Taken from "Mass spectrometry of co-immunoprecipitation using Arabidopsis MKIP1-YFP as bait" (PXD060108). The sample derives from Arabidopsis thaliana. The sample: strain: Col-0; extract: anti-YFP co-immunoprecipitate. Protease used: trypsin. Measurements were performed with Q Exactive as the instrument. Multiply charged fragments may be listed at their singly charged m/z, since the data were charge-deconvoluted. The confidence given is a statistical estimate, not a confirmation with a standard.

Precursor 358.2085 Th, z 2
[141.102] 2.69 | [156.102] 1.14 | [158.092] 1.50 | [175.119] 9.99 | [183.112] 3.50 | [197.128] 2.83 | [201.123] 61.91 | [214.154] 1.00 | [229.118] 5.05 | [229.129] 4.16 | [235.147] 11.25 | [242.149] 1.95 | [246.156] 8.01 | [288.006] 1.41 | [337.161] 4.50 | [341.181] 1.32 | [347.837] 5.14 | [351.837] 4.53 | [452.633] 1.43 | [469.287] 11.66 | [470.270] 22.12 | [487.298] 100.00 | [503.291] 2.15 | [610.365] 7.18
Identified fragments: 158.092 (y1-NH3), 175.119 (y1), 201.123 (a2), 229.118 (b2), 229.129 (y2-NH3), 242.149 (LGA internal), 246.156 (y2), 487.298 (y5)
Top hit: DILGAAR
Confidence in the match: 0.70
Runners-up: another sequence or form (0.30)
Measured neutral mass: 714.402 Da